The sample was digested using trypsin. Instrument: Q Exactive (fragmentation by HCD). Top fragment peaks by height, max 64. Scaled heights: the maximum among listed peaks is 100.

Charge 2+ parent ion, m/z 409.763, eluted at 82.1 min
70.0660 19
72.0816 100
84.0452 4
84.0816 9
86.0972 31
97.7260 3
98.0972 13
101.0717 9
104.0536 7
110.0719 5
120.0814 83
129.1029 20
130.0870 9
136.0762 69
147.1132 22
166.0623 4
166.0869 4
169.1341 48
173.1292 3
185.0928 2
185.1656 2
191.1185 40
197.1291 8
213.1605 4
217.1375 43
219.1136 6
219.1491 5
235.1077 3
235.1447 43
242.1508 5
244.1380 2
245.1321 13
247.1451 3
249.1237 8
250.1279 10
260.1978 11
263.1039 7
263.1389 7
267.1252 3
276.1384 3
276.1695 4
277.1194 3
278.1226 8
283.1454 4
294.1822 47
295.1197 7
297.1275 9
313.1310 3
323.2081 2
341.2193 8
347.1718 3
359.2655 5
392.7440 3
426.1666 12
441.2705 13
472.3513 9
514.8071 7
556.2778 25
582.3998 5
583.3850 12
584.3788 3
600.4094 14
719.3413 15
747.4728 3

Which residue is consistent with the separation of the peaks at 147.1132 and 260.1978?
Gap 113.0846: leucine or isoleucine (L/I), residue mass 113.0841.

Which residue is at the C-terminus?
Lysine (K)

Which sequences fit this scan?
AFQLVLK, 0.95

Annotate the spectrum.
72.08 -> Imm-V, 84.05 -> Imm-Q-17, 84.08 -> Imm-K-17, 86.10 -> Imm-L/I, 101.07 -> Imm-Q, 120.08 -> Imm-F, 129.10 -> y1-18, 130.09 -> y1-17, 147.11 -> y1, 191.12 -> a2, 219.11 -> b2, 260.20 -> y2, 341.22 -> int QLV, 347.17 -> b3, 359.27 -> y3, 472.35 -> y4, 583.39 -> y5-17, 600.41 -> y5, 747.47 -> y6

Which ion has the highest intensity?
You are looking at Imm-V at m/z 72.0816, which corresponds to the immonium ion of valine.

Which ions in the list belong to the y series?
y1, y2, y3, y4, y5 and y6.

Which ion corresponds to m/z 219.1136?
The m/z 219.1136 peak is b2, meaning the first 2 residues (AF), charge 1+.